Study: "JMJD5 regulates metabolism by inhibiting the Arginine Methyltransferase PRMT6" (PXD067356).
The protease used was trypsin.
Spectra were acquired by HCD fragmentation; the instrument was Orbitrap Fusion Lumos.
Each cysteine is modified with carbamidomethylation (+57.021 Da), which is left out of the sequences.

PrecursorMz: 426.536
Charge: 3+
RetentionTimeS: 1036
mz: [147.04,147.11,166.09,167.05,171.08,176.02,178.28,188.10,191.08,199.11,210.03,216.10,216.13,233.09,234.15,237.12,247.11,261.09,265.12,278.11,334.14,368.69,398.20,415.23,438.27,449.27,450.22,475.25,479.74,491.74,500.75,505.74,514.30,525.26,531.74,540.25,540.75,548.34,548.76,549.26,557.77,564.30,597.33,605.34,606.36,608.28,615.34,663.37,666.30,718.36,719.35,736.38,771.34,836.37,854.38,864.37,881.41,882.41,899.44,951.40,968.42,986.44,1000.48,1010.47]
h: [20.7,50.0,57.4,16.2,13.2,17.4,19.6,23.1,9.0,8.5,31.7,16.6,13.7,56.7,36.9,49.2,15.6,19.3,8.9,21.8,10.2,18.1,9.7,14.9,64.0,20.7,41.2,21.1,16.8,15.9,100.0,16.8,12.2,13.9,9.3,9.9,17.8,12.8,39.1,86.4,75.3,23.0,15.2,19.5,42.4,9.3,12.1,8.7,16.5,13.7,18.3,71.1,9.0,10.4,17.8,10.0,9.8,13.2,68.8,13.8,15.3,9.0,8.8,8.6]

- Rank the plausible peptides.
  YNTYMRNTSK 99%

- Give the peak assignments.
  147.11 → y1
188.10 → NT-CO internal
216.10 → NT internal
216.13 → y2-H2O
234.15 → y2
237.12 → TY-CO internal
261.09 → b2-NH3
265.12 → TY internal
278.11 → b2
368.69 → y6^2+
450.22 → y7^2+
491.74 → y8-H2O^2+
500.75 → y8^2+
548.76 → y9-H2O^2+
549.26 → y9-NH3^2+
557.77 → y9^2+
605.34 → y5
718.36 → y6-H2O
719.35 → y6-NH3
736.38 → y6
882.41 → y7-NH3
899.44 → y7
1000.48 → y8

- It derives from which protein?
  Eukaryotic translation initiation factor 3 subunit H (EIF3H, O15372, Homo sapiens), residues 260 to 269; the same sequence is also encoded elsewhere (other genes: 1).